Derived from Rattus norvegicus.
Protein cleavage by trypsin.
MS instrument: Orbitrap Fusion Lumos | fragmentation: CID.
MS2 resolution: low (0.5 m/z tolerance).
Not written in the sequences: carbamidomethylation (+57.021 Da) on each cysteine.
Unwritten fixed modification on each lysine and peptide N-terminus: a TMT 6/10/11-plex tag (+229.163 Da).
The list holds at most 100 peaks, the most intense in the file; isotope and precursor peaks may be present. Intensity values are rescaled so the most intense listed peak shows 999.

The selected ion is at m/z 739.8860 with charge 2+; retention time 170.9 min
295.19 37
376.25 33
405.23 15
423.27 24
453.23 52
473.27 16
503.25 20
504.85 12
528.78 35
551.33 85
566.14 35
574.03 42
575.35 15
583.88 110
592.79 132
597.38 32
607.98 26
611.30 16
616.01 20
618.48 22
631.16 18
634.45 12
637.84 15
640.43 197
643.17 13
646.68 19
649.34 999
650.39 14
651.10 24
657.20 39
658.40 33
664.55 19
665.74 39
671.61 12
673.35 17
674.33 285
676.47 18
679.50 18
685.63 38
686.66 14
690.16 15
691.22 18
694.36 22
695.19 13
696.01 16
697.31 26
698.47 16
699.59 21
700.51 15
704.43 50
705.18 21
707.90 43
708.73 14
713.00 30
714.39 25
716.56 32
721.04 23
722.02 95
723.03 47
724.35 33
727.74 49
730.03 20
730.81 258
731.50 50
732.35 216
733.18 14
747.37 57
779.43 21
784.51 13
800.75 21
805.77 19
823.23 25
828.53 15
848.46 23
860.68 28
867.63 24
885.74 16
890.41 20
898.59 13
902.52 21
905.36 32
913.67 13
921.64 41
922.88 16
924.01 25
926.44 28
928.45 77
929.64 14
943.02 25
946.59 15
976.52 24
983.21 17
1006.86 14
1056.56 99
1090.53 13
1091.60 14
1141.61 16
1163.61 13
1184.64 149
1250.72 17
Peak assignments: 295.19 = y2+, 423.27 = y3+, 714.39 = b6-H2O+, 730.81 = precursor-H2O++, 732.35 = b6+, 733.18 = b6+ iso1, 747.37 = y6+, 848.46 = y7+, 926.44 = b8-NH3+, 976.52 = y9+, 1056.56 = b9+, 1184.64 = b10+
Hits: {"DGTAGTPNLQLY": 0.99}
Mass error: -2.8 ppm | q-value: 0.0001 | Neutral mass: 1477.757 Da